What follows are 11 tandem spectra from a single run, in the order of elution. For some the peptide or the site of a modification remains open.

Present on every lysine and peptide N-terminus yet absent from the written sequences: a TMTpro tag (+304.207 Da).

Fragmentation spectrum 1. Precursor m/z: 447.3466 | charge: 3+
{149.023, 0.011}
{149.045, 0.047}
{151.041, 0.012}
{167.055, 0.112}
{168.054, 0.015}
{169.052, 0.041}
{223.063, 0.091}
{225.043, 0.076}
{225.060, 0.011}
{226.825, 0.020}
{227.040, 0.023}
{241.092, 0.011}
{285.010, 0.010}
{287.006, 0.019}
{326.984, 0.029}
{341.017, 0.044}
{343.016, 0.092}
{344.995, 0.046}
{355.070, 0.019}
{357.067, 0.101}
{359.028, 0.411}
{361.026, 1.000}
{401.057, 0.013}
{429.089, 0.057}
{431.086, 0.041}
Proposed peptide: no reliable match

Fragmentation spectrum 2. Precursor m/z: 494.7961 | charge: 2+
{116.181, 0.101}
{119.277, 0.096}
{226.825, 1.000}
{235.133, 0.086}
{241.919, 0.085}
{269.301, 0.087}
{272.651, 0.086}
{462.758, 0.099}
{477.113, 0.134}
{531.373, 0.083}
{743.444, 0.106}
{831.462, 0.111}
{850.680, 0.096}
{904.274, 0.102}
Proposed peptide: no reliable match

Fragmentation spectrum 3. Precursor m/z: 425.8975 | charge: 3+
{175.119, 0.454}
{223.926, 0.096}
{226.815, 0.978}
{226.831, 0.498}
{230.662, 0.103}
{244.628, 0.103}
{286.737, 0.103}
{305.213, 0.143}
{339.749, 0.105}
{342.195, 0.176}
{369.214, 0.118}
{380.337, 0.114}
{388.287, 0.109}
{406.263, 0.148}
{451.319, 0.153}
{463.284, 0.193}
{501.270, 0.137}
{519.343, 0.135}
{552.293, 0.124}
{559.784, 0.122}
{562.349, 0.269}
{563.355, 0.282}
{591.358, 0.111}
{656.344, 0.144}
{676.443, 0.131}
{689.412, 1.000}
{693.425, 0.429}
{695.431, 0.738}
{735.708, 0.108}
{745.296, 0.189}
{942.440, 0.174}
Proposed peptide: unknown

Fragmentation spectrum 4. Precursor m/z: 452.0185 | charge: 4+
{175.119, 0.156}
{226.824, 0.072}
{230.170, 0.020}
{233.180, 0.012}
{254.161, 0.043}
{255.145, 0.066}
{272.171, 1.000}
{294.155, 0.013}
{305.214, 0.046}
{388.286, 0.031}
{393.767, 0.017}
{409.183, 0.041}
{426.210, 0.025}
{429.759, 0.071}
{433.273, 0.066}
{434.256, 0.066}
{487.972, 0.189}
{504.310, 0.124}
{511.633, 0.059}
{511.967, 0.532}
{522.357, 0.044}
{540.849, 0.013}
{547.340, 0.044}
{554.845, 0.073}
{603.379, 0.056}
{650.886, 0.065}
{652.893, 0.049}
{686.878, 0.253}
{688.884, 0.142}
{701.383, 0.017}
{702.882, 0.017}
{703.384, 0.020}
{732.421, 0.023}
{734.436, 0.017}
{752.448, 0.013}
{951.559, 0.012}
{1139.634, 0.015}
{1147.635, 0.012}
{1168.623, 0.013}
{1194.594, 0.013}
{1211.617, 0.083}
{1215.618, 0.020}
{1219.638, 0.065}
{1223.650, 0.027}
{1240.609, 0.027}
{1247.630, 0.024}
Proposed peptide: ELEKPGRDPR
Conf.: fairly confident, 90%
Protein match: S1 motif domain-containing protein (Bd0954, Q6MPA5)
Residues whose order the peaks leave open: E3-K4, P5-D8
Fragment matches: {"175.119": "y1", "254.161": "y2-H2O", "255.145": "y2-NH3", "272.171": "y2", "305.214": "tag ion", "426.210": "internal PGRD", "434.256": "b1", "511.967": "b8(3+)", "547.340": "b2", "554.845": "b4(2+)"}

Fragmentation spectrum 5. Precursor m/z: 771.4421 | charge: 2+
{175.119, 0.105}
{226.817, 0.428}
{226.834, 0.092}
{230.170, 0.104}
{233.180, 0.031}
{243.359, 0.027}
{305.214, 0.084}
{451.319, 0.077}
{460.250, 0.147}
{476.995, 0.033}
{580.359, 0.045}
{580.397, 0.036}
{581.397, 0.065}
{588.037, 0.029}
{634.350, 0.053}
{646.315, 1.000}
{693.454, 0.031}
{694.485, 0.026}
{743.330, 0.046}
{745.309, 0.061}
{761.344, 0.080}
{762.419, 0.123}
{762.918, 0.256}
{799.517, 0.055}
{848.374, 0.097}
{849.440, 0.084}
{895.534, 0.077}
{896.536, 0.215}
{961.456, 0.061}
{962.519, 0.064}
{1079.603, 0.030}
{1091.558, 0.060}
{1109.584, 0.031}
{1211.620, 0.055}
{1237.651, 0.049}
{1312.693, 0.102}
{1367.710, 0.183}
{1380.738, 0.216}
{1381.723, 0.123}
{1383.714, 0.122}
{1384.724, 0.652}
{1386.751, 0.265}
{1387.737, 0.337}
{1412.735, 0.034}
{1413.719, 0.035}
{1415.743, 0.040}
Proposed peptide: GTGNSQIEK
Conf.: leaning, 75%
Fragment matches: {"305.214": "tag ion", "451.319": "y1", "580.359": "y2", "634.350": "b4", "693.454": "y3", "762.918": "precursor-NH3(2+)", "849.440": "b6", "962.519": "b7", "1079.603": "y7", "1091.558": "b8"}

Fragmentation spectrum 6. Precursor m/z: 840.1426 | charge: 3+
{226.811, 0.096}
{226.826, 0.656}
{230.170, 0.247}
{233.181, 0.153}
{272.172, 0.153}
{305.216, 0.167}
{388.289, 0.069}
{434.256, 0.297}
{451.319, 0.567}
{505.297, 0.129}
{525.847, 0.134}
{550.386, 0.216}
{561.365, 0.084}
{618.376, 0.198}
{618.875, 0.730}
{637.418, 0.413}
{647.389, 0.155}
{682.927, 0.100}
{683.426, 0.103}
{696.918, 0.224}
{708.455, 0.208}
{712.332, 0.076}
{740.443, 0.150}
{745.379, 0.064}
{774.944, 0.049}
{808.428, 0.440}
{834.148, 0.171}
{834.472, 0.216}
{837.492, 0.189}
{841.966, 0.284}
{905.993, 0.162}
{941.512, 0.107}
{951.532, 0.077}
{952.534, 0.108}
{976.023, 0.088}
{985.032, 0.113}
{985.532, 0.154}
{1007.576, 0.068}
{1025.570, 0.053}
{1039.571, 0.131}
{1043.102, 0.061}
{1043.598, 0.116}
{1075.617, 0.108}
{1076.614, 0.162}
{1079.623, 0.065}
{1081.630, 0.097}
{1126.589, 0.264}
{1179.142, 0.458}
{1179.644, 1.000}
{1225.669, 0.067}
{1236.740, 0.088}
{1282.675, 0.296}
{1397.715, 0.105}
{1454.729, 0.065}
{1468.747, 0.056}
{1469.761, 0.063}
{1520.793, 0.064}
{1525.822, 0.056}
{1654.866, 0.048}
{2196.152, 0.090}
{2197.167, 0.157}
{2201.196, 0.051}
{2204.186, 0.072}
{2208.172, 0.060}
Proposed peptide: EALKANGVSSDEASVK at M+1
Conf.: fairly confident, 90%
Residues whose order the peaks leave open: none
Fragment matches: {"305.216": "tag ion", "434.256": "b1", "451.319": "y1", "505.297": "b2", "525.847": "b4(2+)", "550.386": "y2", "561.365": "b5(2+)", "618.376": "b3", "637.418": "y3", "708.455": "y4", "774.944": "b10-NH3(2+)", "834.148": "precursor-NH3(3+)", "837.492": "y5", "941.512": "y13-H2O(2+)", "952.534": "y6", "976.023": "b14-NH3(2+)", "1025.570": "b15-NH3(2+)", "1039.571": "y7", "1126.589": "y8", "1225.669": "y9", "1282.675": "y10"}

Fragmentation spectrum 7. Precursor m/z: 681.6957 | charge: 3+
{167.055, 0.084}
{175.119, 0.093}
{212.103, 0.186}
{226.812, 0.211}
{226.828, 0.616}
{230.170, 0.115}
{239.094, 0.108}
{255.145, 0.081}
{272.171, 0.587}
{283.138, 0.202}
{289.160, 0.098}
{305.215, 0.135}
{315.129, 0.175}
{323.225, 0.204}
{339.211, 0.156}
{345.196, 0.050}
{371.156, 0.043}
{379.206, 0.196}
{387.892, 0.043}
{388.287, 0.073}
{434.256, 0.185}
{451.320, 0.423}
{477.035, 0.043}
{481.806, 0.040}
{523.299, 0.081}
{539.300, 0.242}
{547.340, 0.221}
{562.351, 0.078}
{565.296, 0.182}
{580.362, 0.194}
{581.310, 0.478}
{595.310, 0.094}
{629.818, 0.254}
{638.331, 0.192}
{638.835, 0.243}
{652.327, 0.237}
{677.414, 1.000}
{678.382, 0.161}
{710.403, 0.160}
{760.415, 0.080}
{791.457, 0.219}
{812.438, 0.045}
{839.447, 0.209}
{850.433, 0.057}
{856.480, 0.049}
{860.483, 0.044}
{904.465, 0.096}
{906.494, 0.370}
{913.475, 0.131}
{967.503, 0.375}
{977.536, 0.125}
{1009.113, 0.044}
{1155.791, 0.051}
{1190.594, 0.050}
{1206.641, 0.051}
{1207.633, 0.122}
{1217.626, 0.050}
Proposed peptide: no reliable match

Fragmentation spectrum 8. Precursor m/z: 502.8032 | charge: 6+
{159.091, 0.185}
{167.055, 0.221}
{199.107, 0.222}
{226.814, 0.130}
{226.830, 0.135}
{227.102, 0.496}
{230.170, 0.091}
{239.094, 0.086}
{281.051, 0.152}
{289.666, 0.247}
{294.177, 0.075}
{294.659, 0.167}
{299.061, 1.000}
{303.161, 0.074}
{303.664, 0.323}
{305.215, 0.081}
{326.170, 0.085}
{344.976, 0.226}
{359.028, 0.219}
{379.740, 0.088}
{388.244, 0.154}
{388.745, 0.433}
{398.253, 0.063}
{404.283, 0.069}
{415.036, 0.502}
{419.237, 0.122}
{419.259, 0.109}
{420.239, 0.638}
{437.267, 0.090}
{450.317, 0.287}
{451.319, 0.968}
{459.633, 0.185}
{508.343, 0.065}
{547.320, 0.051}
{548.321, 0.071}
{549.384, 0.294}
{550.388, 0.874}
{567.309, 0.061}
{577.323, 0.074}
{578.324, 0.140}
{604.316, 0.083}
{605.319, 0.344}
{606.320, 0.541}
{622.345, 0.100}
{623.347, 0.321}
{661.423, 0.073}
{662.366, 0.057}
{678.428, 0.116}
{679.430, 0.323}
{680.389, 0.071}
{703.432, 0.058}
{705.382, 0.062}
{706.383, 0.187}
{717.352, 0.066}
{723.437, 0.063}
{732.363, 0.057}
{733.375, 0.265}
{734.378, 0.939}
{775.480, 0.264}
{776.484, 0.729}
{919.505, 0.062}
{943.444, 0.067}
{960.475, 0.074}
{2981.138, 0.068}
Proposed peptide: unidentified

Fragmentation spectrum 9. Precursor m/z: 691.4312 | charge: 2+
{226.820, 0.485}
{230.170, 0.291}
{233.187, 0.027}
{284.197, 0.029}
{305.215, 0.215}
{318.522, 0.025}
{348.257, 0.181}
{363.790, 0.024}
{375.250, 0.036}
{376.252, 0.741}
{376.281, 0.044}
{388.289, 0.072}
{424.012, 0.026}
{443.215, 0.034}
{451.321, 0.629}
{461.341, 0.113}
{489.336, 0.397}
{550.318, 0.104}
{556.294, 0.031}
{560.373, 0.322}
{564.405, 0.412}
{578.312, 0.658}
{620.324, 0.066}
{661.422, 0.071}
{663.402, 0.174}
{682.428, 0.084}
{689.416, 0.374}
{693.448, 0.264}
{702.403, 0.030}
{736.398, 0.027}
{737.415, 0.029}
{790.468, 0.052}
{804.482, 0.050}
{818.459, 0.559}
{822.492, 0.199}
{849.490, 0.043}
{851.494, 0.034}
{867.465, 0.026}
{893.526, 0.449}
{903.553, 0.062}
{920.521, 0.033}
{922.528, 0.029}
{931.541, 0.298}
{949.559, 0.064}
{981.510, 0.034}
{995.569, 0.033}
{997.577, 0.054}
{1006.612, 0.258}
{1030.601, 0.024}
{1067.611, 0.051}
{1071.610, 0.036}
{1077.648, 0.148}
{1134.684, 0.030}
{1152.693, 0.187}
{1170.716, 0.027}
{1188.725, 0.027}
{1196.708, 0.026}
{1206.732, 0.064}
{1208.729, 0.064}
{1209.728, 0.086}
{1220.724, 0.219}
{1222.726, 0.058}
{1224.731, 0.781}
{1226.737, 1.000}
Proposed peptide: AIAEELK
Conf.: tentative, 60%
Fragment matches: {"305.215": "tag ion", "348.257": "a1", "376.252": "b1", "443.215": "internal IAEE", "451.321": "y1", "461.341": "a2", "489.336": "b2", "560.373": "b3", "564.405": "y2", "661.422": "a4", "682.428": "precursor-H2O(2+)", "689.416": "b4", "693.448": "y3", "790.468": "a5", "804.482": "y4-H2O", "818.459": "b5", "822.492": "y4", "893.526": "y5", "903.553": "a6", "931.541": "b6", "1006.612": "y6"}

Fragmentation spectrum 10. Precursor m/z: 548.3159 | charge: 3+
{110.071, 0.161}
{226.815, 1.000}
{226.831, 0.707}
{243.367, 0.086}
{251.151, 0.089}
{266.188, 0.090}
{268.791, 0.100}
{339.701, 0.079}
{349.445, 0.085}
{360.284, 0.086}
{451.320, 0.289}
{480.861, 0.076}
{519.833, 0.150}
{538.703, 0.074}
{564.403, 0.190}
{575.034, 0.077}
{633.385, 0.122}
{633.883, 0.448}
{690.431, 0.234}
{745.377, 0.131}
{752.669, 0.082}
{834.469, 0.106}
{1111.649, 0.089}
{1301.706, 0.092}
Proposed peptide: unknown

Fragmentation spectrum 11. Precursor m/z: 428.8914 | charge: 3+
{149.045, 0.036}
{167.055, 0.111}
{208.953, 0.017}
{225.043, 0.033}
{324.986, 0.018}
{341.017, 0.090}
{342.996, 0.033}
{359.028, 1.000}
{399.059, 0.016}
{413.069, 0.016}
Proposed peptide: unidentified

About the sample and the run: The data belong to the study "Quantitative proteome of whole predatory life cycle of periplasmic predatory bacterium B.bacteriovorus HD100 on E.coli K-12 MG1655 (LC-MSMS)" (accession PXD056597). Sample from Bdellovibrio bacteriovorus HD100. The sample: strain: HD100 and K-12 MG1655; material: cell pellet; genotype: wild type; medium: Ca/HEPES buffer. The protease here was trypsin. Data were collected on Orbitrap Fusion Lumos.